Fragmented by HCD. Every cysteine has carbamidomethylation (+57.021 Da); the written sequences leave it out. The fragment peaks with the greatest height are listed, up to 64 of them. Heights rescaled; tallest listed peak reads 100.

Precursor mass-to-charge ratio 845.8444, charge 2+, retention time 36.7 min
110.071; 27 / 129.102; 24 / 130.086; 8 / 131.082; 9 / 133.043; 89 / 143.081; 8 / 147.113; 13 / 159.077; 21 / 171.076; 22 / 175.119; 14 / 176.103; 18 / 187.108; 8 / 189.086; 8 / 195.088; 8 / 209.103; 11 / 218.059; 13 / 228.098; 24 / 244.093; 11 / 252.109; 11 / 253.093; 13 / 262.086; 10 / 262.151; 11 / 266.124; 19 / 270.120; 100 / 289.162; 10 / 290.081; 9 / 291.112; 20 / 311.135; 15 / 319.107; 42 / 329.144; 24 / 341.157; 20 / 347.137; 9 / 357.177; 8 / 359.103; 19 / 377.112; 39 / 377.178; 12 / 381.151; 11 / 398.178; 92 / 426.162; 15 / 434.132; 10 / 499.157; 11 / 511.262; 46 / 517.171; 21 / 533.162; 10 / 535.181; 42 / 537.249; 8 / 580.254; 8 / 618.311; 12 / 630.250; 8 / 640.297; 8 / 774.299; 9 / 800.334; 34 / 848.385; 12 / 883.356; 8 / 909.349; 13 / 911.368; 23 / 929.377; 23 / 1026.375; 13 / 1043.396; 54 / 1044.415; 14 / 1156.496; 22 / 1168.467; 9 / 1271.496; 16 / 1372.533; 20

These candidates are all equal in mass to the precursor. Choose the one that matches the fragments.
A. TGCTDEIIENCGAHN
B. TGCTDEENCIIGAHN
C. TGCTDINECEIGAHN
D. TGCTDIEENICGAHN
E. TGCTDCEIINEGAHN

Answer: C
Looking at matched b and y ions, we get 7 for A, 8 for B, 10 for C, 7 for D and 7 for E.

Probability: 99%
Marked peaks: 110.071 (imm H) | 131.082 (a2) | 133.043 (imm C(cam)) | 159.077 (b2) | 209.103 (AH internal) | 218.059 (GC internal) | 244.093 (NE internal) | 252.109 (y2-H2O) | 253.093 (y2-NH3) | 262.086 (CT internal) | 266.124 (GAH internal) | 270.120 (y2) | 290.081 (EC internal) | 291.112 (a3) | 319.107 (b3) | 341.157 (y3) | 357.177 (INE internal) | 359.103 (CTD-H2O internal) | 377.112 (CTD internal) | 381.151 (y4-NH3) | 398.178 (y4) | 434.132 (GCTD internal) | 511.262 (y5) | 517.171 (b5-H2O) | 533.162 (NECE internal) | 535.181 (b5) | 630.250 (b6-H2O) | 800.334 (y7) | 911.368 (y8-H2O) | 929.377 (y8) | 1156.496 (y10)